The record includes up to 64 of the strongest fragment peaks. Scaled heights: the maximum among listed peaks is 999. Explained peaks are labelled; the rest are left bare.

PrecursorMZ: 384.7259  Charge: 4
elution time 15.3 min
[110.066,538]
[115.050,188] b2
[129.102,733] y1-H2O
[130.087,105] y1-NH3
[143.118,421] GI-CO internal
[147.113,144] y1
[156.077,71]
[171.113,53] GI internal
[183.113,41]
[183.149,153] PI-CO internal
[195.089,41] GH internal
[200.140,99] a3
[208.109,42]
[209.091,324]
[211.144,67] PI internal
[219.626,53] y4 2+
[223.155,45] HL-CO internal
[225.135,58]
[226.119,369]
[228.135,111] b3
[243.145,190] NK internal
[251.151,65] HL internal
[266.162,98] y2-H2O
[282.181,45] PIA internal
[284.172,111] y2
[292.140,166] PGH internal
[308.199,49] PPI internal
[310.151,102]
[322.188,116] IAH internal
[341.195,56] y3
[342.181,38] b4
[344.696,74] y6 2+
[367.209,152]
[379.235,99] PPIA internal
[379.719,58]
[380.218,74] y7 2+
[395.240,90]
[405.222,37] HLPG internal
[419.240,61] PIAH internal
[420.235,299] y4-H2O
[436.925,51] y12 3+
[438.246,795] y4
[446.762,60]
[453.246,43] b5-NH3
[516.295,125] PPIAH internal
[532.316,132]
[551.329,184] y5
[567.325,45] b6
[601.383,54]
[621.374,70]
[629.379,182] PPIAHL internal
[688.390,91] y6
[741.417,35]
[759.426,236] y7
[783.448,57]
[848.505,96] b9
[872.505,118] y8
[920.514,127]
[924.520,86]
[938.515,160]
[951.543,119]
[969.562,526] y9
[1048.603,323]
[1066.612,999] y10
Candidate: GGINKPPIAHLPGHK - firm
Protein match: CAC2 (cac2, A0A8S9A1E3)
Location: 378-392
Order not fixed by the main ion series: none

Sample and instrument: The sample under study is from Sordaria macrospora. The sample: strain: R19027 (wild type); genotype: wild type; genome: PRJNA391581; material: mycelium; time: 7 days; medium: BMM liquid medium; method: trypsin digestion, pH 8. The proteins underwent trypsin digestion.